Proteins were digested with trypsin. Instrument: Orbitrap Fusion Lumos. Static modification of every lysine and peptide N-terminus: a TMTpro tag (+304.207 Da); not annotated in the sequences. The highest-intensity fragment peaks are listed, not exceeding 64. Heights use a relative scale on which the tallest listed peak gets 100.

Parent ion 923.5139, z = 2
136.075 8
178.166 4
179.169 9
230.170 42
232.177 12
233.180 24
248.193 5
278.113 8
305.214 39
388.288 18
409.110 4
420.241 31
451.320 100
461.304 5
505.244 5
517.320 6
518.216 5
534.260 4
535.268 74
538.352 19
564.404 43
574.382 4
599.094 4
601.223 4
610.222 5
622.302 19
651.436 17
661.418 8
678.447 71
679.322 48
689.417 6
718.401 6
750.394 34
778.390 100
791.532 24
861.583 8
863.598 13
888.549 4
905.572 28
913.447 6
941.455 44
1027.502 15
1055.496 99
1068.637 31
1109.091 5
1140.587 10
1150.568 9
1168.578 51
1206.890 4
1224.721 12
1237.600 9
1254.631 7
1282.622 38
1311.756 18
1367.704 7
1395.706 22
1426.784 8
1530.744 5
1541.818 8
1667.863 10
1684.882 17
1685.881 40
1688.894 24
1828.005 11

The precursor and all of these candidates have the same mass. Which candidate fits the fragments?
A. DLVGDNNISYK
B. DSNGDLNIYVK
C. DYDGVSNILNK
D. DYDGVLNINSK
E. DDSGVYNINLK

Best fit: E
In terms of matched b and y ions, the counts are 5 for A, 4 for B, 10 for C, 5 for D and 19 for E.

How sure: secure
Fragment annotation: y1 at 451.320; b5 at 778.390; b7 at 1055.496; b2 at 535.268; y3 at 678.447; b8 at 1168.578; b4 at 679.322; b6 at 941.455; y2 at 564.404; whole tag at 305.214; b9 at 1282.622; a5 at 750.394; y6 at 1068.637; b1 at 420.241; y5 at 905.572; y4 at 791.532; b10 at 1395.706; b3 at 622.302; y9 at 1311.756; a7 at 1027.502; y8 at 1224.721; a8 at 1140.587; b8-H2O at 1150.568; y3-NH3 at 661.418; y10 at 1426.784; internal YN at 278.113; imm(Y) at 136.075; a10 at 1367.704; a9 at 1254.631; internal YNIN at 505.244; y5-NH3 at 888.549